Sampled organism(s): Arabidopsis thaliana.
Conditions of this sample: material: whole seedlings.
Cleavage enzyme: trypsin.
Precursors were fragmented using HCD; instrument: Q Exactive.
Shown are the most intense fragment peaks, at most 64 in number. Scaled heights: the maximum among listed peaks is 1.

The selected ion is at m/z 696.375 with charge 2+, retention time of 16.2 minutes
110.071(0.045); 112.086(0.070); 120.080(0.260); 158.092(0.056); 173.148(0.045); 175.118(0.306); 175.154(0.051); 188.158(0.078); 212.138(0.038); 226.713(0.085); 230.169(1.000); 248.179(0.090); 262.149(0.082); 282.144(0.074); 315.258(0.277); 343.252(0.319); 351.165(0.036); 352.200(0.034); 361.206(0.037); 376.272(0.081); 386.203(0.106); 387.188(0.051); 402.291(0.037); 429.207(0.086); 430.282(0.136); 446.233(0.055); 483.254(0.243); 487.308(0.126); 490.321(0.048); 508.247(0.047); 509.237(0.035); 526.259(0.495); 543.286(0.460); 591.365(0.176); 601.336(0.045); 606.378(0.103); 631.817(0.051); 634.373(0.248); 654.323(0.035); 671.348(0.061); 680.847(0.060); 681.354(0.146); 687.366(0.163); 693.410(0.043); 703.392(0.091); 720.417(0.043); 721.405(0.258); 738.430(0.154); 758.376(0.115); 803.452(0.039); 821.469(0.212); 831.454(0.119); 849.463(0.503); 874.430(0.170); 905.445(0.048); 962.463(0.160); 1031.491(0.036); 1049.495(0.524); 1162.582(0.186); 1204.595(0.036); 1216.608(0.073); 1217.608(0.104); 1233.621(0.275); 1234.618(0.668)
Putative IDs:
1. [TMT6plex]-LSGFSQPPSSR (near certain)
Modified residues: a TMT 6/10/11-plex tag on the N-terminus
Formula: C58[13C]4H99N16[15N]O19
Calculated monoisotopic mass: 1390.7408 Da
Share of listed intensity explained: 66%
Cleavages seen: 9 of 10
Observed mass: 1390.735 Da
Peptide ends: one end was not made by the enzyme
Peak identities:
- 112.086: Imm-R-NH3
- 120.080: Imm-F
- 158.092: y1-NH3
- 175.118: y1
- 230.169: intact tag
- 262.149: y2
- 282.144: int PPS
- 315.258: a1
- 343.252: b1
- 402.291: a2
- 429.207: y4-NH3
- 430.282: b2
- 446.233: y4
- 487.308: b3
- 526.259: y5-NH3
- 543.286: y5
- 606.378: a4
- 634.373: b4
- 654.323: y6-NH3
- 671.348: y6
- 687.366: precursor-H2O++
- 693.410: a5
- 703.392: b5-H2O
- 721.405: b5
- 758.376: y7
- 821.469: a6
- 831.454: b6-H2O
- 849.463: b6
- 905.445: y8
- 962.463: y9
- 1031.491: y10-H2O
- 1049.495: y10